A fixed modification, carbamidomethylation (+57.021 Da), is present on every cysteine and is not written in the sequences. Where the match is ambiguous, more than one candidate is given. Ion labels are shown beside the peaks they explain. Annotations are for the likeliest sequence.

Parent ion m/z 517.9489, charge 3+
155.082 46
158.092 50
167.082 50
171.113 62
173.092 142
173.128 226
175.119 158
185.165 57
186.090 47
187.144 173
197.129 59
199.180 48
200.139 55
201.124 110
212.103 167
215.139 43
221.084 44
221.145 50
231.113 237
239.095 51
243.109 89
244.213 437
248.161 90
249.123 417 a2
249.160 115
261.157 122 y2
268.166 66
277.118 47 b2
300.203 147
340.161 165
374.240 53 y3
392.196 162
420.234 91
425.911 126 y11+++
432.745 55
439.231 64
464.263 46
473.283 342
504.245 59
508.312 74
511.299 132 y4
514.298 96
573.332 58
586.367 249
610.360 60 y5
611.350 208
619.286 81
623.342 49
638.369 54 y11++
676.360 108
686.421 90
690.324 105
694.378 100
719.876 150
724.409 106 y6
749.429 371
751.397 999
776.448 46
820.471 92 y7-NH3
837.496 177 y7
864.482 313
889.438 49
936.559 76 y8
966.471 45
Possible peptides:
- EFPNQVLNVHINK [high, 99%]
Calculated monoisotopic mass: 1550.8205 Da
Matched intensity: 17%
Backbone bonds with an ion: 8 of 12
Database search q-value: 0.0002
From protein: Polyadenylate-binding protein, putative (EHI_033250, C4M6Y2)
Protein positions: 38-50
Taxon: Entamoeba histolytica

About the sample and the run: Sample from Entamoeba histolytica HM-1:IMSS. Experimental condition: strain: HM-1:IMSS; material: trophozoites; genotype: empty vector (pEhEx-HA mock); treatment: DSP crosslinking; medium: BIS medium; extract: anti-HA co-immunoprecipitation eluate. Digestion protease: trypsin. The spectra were recorded on Orbitrap Fusion Lumos.